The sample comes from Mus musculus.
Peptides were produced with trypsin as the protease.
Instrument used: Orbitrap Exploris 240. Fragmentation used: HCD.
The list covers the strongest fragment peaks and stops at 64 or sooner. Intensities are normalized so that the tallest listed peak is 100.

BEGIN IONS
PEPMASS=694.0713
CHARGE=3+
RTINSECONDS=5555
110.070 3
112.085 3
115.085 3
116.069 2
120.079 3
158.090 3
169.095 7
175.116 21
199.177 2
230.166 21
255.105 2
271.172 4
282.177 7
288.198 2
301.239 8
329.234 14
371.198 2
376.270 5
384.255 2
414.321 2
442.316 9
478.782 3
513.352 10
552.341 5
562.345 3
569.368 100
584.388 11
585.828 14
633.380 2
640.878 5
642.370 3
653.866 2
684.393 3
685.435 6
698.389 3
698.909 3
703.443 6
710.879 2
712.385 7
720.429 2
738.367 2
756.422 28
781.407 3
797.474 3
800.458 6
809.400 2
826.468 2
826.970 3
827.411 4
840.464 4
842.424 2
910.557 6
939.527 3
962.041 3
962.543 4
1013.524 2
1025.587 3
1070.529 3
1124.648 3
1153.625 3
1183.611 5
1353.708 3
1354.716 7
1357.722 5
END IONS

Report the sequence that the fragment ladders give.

From precursor m/z 694.0713 and charge 3+, the neutral mass comes to 2079.192 Da.

Series: y; read from: C-terminus; start: water plus a proton (19.018):
y1 175.116: +156.098 = R
y2 288.198: +113.082 = L/I
y 569.368: +281.170 = a gap of unknown composition
y 684.393: +115.025 = D
y 797.474: +113.081 = L/I
y 910.557: +113.083 = L/I
y 1025.587: +115.030 = D
y 1124.648: +99.061 = V
Taking the last y ion from MH+ leaves 955.55 = a gap of unknown composition

From the N-terminus, the b series, with one proton (1.007) as its origin:
b1 329.234: +328.227 = V with the terminal +229.16
b2 442.316: +113.082 = L/I
b3 513.352: +71.036 = A
b4 584.388: +71.036 = A
b5 685.435: +101.047 = T
b6 800.458: +115.023 = a mass that would fit D

The complement of y 1124.648 lies 156.10 from b 800.458: R

Sequence with mass gaps: [TMT6plex]-VLAAT[115.023 Da]RVDLLD[281.170 Da]LR. Mass does not tell L from I, so L stands for either.

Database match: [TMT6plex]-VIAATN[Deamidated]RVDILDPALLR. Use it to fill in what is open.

115.023 Da is N[Deamidated], whose residues add up to 115.027.
281.170 Da is PAL, whose residues add up to 281.174.
Total: 2079.225 Da calculated, 2079.192 Da from the precursor.

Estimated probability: 0.99
Assigned peaks:
y5: 569.37
b12(2+): 756.42
y1: 175.12
intact tag: 230.17
b1: 329.23
b9(2+): 585.83
b4: 584.39
b3: 513.35
b2: 442.32
a1: 301.24
internal PA: 169.10
internal PAL: 282.18
y8: 910.56
b6: 800.46
b5: 685.44
y11(2+): 640.88
y5-17: 552.34
y2-17: 271.17
b14(2+): 840.46
y1-17: 158.09
b7(2+): 478.78
b10(2+): 642.37
y9: 1025.59
y7: 797.47
b11(2+): 698.91
y6: 684.39
y12(2+): 698.39
b7-17: 939.53
y10: 1124.65
imm. R-17: 112.09
b9-17: 1153.63
y3-17: 384.26
y2: 288.20
internal N[Deamidated]RV: 371.20
a2: 414.32